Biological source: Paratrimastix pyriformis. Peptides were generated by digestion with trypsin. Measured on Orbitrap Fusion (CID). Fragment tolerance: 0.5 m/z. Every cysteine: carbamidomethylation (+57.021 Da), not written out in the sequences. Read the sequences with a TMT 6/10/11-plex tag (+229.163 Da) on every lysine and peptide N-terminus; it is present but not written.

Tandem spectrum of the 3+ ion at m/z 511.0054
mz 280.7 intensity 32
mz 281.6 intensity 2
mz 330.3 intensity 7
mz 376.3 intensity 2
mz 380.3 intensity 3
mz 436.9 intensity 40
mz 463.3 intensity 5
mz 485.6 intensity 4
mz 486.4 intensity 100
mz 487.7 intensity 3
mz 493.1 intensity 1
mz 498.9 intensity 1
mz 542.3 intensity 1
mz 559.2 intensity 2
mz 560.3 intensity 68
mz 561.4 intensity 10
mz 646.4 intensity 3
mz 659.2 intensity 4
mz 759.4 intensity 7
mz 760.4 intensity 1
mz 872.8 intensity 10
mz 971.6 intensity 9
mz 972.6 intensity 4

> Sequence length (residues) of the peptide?
10 residues.

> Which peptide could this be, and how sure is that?
FVVALIVPSK (99%)

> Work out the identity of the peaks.
- 280.7: y3++
- 330.3: y4++
- 376.3: y1
- 380.3: b5++
- 436.9: b6++
- 463.3: y2
- 486.4: b7++
- 560.3: y3
- 561.4: y3 iso1
- 646.4: b4
- 759.4: b5
- 760.4: b5 iso1
- 971.6: b7
- 972.6: b7 iso1

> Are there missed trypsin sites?
Missed sites: 0.

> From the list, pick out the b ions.
b4, b5, b6 and b7.